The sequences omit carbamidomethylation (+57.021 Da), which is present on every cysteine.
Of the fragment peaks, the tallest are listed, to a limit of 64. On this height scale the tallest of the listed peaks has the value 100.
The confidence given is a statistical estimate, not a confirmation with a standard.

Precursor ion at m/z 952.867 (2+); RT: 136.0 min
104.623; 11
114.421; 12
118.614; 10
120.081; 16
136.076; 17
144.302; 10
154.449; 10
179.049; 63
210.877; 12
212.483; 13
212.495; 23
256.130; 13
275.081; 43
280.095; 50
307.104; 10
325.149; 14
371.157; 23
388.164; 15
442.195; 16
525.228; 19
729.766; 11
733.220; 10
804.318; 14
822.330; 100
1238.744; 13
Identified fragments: 179.049 -> y1 +C, 280.095 -> y2 +T, 822.330 -> y8, 275.081 -> b2 +CN, 388.164 -> b3 +L, 804.318 -> y8-H2O, 256.130 -> internal-PGT, 371.157 -> internal-PGTD, 442.195 -> internal-PGTDA, 120.081 -> immonium F
Top candidate: CNLCDCFLPGTDATTC [0.90]
Modified residues: only the fixed ones
Monoisotopic mass: 1903.7209 Da
Share of listed intensity explained: 65%
Bonds covered: 5 of 15
Source protein: Laminin subunit alpha-2 (LAMA2, P24043)
Cleavage: one end was not made by the enzyme

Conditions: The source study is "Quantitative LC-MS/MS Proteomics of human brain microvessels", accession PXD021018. Material from Homo sapiens was analysed. Sample details: material: brain microvessels; extract: tryptic peptides (FASP). Proteins were subjected to digestion with trypsin. Which instrument and fragmentation? Q Exactive HF and HCD.